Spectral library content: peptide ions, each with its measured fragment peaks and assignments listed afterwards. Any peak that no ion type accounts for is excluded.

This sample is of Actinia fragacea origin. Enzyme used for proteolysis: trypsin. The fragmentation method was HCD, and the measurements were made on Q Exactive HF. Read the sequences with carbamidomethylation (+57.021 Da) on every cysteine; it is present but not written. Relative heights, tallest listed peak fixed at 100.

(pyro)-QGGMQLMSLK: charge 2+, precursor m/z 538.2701
BEGIN PEAKS
> 101.072	36% = imm. Q
> 104.053	37% = imm. M
> 129.103	51% = y1-H2O+
> 130.087	34% = y1-NH3+
> 147.113	96% = y1+
> 169.061	10% = b2+
> 260.197	42% = y2+
> 314.154	18% = int LMS-H2O
> 317.129	12% = int GMQ
> 332.164	13% = int LMS
> 347.229	100% = y3+
> 357.123	53% = b4+
> 374.150	32% = int GGMQ
> 478.270	77% = y4+
> 485.181	58% = b5+
> 591.353	87% = y5+
> 598.264	33% = b6+
> 701.400	11% = y6-H2O+
> 702.385	83% = y6-NH3+
> 719.411	44% = y6+
END PEAKS
Assignment confidence: confident